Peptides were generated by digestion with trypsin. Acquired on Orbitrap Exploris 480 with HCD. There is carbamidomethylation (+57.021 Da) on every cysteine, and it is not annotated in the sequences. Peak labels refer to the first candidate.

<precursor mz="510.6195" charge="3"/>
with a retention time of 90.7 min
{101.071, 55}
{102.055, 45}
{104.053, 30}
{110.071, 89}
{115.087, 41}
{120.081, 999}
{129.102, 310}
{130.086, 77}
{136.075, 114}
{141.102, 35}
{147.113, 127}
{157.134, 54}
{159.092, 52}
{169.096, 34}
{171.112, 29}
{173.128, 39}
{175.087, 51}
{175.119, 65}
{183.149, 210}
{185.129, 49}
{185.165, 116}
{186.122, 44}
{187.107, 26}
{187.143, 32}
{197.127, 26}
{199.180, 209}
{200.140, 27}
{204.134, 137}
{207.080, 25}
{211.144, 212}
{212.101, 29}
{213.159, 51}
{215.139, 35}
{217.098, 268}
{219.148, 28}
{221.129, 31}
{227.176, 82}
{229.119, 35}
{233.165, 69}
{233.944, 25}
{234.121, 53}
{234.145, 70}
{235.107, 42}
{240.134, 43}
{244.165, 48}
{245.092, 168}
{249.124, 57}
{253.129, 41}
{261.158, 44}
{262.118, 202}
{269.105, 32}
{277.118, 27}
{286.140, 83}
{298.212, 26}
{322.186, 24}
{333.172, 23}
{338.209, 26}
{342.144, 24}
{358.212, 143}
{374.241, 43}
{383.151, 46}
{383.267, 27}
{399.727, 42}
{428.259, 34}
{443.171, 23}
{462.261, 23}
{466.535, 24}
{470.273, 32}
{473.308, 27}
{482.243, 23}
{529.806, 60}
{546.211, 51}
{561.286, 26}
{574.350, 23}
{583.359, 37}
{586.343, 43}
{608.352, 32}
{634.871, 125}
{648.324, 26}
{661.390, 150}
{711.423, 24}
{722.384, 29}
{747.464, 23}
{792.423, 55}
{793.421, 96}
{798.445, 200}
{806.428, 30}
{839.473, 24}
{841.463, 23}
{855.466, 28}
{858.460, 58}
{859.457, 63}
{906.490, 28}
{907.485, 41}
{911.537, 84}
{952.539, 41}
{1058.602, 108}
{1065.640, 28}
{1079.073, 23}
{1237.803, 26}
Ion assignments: 147.113 y1, 204.134 y2, 374.241 y4, 473.308 y5, 574.350 y6, 661.390 y7, 798.445 y8, 399.727 y8++, 911.537 y9, 1058.602 y10, 529.806 y10++, 586.343 y11++, 634.871 y12++, 262.118 b2, 129.102 y1-H2O, 130.086 y1-NH3, 186.122 y2-H2O, 187.107 y2-NH3, 245.092 b2-NH3, 342.144 b3-NH3, 234.121 a2, 358.212 int PLF, 608.352 int PLFIH, 110.071 imm. H, 120.081 imm. F
What it could be:
* FNPLFIHSTVGLGK (prob. 99%)
Formula: C73H112N18O18; Theoretical neutral mass: 1528.8402 Da; Order not fixed by the main ion series: F1-N2, G11-L12